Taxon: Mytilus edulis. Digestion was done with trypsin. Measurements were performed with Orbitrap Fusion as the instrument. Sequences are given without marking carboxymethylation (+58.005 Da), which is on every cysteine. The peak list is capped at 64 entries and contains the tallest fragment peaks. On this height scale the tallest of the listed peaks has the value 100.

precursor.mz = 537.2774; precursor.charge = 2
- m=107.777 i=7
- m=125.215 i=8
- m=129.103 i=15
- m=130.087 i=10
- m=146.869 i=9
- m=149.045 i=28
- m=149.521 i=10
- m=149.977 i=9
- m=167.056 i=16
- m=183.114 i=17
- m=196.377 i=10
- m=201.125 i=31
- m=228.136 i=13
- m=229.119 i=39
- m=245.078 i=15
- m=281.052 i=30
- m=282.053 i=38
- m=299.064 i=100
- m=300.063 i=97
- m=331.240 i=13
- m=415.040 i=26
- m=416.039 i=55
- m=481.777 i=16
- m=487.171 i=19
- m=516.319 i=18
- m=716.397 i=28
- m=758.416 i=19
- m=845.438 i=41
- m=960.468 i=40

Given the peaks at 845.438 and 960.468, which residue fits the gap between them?
That is a gap of 115.030, so it matches aspartate (D) (residue mass 115.027).

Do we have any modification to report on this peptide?
No, there is none to report.

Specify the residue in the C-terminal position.
Lysine (K).

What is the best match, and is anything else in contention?
  LDEAEGQALK: 99%

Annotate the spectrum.
| m/z | ion |
|---|---|
| 129.10 | y1-H2O |
| 130.09 | y1-NH3 |
| 201.13 | a2 |
| 229.12 | b2 |
| 516.32 | y5 |
| 716.40 | y7 |
| 845.44 | y8 |
| 960.47 | y9 |

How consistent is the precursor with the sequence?
The calculated m/z is 537.2773, so the error is +0.2 ppm.

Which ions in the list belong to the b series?
b2.

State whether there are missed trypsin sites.
No.